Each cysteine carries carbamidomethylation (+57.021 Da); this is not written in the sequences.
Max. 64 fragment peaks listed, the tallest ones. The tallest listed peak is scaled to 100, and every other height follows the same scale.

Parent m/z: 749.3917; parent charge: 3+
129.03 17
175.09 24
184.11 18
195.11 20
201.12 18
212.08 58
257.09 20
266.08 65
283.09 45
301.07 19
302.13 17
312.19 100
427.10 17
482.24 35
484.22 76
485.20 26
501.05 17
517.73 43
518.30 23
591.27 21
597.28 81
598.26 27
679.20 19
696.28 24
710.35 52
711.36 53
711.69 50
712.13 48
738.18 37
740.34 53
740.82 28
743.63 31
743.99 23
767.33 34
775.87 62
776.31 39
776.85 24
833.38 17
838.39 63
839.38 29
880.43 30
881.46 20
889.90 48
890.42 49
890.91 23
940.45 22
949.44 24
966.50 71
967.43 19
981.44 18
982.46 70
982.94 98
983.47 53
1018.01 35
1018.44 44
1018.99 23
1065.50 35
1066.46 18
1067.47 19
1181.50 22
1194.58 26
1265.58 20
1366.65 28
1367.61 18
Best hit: NPAGQDIALTAEVQQLLGDHR, 99%
Mass error: +3.6 ppm; Matched intensity: 69%; Residues the ladder does not order: G4-Q5, D6-I7
Annotation:
175.09: y1
312.19: y2
427.10: y3
484.22: y4
597.28: y5
710.35: y6
838.39: y7
966.50: y8
1065.50: y9
1194.58: y10
1265.58: y11
1366.65: y12
740.34: y13++
775.87: y14++
890.42: y16++
982.94: y18++
1018.44: y19++
711.36: y20+++
212.08: b2
283.09: b3
696.28: b7
767.33: b8
880.43: b9
981.44: b10
1181.50: b12
591.27: b12++
949.44: y8-NH3
195.11: b2-NH3
266.08: b3-NH3
482.24: b10-H2O++
184.11: a2
517.73: y14+++ or b11-H2O++
679.20: y19+++ or b7-NH3
743.63: parent-H2O+++
485.20: y4 13C
598.26: y5 13C
839.38: y7 13C
881.46: b9 13C
967.43: y8 13C
1367.61: y12 13C

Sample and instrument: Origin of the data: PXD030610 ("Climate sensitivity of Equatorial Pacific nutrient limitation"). Conditions of this sample: organism: marine plankton community; material: filtered near-surface seawater particles. Digestion enzyme: trypsin. Source instrument: Orbitrap Fusion. Fragments were measured at unit resolution, so match them within 0.5 m/z.